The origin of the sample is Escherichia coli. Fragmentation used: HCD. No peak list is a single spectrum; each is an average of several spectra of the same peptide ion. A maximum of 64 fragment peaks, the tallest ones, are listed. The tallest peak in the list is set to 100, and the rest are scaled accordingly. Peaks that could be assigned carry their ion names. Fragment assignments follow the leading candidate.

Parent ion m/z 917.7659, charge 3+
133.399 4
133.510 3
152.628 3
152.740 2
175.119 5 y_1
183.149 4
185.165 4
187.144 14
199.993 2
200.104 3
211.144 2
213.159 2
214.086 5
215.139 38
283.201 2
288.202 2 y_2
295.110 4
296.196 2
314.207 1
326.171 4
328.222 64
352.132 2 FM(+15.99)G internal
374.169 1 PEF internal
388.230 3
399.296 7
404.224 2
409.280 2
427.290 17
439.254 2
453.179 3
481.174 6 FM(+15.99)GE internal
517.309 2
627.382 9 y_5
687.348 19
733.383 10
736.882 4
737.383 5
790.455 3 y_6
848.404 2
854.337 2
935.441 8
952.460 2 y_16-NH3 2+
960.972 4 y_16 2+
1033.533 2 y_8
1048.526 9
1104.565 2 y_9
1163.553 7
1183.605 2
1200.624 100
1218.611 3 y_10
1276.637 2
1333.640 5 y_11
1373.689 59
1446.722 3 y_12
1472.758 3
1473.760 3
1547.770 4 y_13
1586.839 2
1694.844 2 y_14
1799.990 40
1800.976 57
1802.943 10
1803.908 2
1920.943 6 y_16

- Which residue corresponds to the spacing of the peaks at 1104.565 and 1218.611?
  The distance between the peaks is 114.046, which fits the residue mass of asparagine (N), 114.043.

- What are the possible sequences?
  GHRFM(+15.99)GEPEFTIDNADQYPEILR, good

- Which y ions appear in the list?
  y1, y2, y5, y6, y8, y9, y10, y11, y12, y13, y14 and y16.

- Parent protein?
  Glycine--tRNA ligase beta subunit (glyS, P00961), residues 188 to 210.

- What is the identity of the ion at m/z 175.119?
  The ion at m/z 175.119 is y_1, corresponding to the last residue (R), charge 1+.